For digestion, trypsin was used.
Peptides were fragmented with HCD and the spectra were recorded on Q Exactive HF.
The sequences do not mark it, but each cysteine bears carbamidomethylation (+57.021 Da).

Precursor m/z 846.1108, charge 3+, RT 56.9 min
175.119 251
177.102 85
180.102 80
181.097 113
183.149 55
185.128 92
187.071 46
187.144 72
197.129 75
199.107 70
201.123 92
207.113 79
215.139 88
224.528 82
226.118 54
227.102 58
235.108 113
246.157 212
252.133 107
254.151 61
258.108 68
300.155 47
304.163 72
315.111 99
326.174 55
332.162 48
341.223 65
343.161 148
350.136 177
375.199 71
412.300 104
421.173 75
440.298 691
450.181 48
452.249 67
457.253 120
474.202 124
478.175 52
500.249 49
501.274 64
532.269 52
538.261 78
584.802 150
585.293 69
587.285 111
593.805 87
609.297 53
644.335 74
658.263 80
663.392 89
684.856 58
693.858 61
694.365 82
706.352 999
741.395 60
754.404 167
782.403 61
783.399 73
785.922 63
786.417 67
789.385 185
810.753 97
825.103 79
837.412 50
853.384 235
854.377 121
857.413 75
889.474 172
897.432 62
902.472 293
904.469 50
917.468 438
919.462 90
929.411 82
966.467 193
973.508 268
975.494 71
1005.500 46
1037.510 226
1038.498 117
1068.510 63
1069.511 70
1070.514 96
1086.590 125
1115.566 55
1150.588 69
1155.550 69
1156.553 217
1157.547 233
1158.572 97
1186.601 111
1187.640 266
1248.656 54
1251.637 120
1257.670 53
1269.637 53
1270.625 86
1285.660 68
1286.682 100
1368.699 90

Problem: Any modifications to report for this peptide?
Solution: Yes, the following: oxidation on M17.

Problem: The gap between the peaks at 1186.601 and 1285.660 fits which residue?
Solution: The interval measures 99.059 and matches valine (V), residue mass 99.068.

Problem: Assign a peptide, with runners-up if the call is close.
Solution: RIAVPGCYPTAVTLALM[Oxidation]PAYEAR
Probability correct: 99%
Next best: -

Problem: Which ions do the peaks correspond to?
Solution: y1 175.119, int. PT-18 181.097, int. IA 185.128, int. TL-28 187.144, int. VP 197.129, int. PT 199.107, int. VT 201.123, int. TL 215.139, y2 246.157, int. VPG 254.151, int. PGC 315.111, int. ALM[Oxidation] 332.162, b3 341.223, y3 375.199, a4 412.300, b4 440.298, int. PGCY 478.175, y4 538.261, b11-18(2+) 584.802, b11-17(2+) 585.293, b11(2+) 593.805, y5 609.297, b13-18(2+) 684.856, b13(2+) 693.858, b13(2+) iso1 694.365, y6 706.352, b14-18(2+) 741.395, b7 754.404, b15(2+) 785.922, b15(2+) iso1 786.417, y7-64 789.385, y7 853.384, a8 889.474, y8-64 902.472, b8 917.468, y8 966.467, y9-64 973.508, y9 1037.510, y10-64 1086.590, b10 1115.566, y10 1150.588, b11 1186.601, y11-64 1187.640, y11 1251.637, a12 1257.670, b12 1285.660, b13-18 1368.699
Another precursor seems to contribute: YADALSTADNIMTFR, charge 2, m/z 844.90; its peaks: b2 235.108, b3 350.136, b4 421.173, y9 1068.510, y10 1155.550